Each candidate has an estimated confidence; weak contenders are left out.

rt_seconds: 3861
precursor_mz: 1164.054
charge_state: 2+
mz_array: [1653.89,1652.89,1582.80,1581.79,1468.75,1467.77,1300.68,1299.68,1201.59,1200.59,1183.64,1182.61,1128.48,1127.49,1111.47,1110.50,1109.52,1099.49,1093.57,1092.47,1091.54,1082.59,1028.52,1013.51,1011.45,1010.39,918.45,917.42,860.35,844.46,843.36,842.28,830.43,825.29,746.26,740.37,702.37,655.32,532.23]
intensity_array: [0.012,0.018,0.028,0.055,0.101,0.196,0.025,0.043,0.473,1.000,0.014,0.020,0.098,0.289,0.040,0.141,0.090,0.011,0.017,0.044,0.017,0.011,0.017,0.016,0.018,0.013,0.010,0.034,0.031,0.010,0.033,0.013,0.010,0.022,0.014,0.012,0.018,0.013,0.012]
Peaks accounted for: y10 at 1200.59, y10 isotope at 1201.59, b12 at 1127.49, y13 at 1467.77, b12-NH3 at 1110.50, y13 isotope at 1468.75, b12 isotope at 1128.48, b12-H2O at 1109.52, y14 at 1581.79, y20++ at 1092.47, y11 at 1299.68, b12-NH3 isotope at 1111.47, y8 at 917.42, b9-NH3 at 843.36, b9 at 860.35, y14 isotope at 1582.80, y11 isotope at 1300.68, y10-H2O at 1182.61, y6 at 702.37, b11-NH3 at 1011.45, b8 at 746.26, b11-H2O at 1010.39, y4 at 532.23, b9-NH3 isotope at 844.46, y8 isotope at 918.45, y7 at 830.43
Shortlist:
1. GSAGDC[+71.0371]LANPAVPWSQGIDIER [speculative]
Precursor neutral mass: 2326.093 Da

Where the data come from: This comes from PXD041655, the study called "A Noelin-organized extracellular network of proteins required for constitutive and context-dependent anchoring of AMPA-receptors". Organisms in this study: Mus musculus and Rattus norvegicus. Recorded for this sample: method: Orbitrap Elite, nanoLC-MS/MS, CID top-10, positive; genotype: wild type; treatment: affinity purification with anti-GluA1-4 antibody mix. Proteins were digested with trypsin. Fragmented by CID. Low-resolution MS/MS; allow 0.5 m/z on fragment masses.